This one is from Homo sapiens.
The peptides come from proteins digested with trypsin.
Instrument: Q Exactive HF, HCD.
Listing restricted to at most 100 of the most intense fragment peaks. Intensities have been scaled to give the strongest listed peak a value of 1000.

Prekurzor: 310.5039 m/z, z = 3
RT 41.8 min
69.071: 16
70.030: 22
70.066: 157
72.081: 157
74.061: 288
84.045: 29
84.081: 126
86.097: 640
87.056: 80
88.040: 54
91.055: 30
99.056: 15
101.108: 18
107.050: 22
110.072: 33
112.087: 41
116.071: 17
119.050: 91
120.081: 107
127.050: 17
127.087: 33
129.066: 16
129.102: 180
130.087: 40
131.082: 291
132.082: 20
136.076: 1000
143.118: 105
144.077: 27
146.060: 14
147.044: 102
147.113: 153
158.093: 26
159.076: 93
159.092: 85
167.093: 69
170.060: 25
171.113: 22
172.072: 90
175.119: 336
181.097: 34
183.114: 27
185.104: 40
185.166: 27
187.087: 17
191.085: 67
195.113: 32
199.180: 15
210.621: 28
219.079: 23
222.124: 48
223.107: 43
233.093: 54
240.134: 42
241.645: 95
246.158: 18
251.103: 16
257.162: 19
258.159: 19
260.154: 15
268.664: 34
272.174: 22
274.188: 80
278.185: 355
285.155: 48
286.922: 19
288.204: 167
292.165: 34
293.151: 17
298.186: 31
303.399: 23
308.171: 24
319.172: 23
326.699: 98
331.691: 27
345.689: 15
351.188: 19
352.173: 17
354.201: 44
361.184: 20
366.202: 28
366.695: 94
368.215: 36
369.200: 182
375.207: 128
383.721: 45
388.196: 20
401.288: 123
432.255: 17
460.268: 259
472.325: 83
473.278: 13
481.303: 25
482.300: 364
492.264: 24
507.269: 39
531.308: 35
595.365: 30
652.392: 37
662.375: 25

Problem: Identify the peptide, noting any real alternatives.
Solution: YNGLIH(cam)R (prob. 90%)

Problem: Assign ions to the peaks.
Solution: immonium Y 136.076, immonium L/I 86.097, y1 175.119, y2 369.200, y6-NH3^2+ 375.207, y5^2+ 326.699, y3^2+ 241.645, immonium N 87.056, internal NGL 285.155, y6^2+ 383.721, immonium R-NH3 112.087, y2^2+ 185.104, y5 652.392, immonium H 110.072, y4^2+ 298.186, y4 595.365, y1-NH3 158.093, y2-H2O 351.188, y2-NH3 352.173

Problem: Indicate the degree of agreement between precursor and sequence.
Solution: Error +2.1 ppm vs. calculated m/z 310.5032.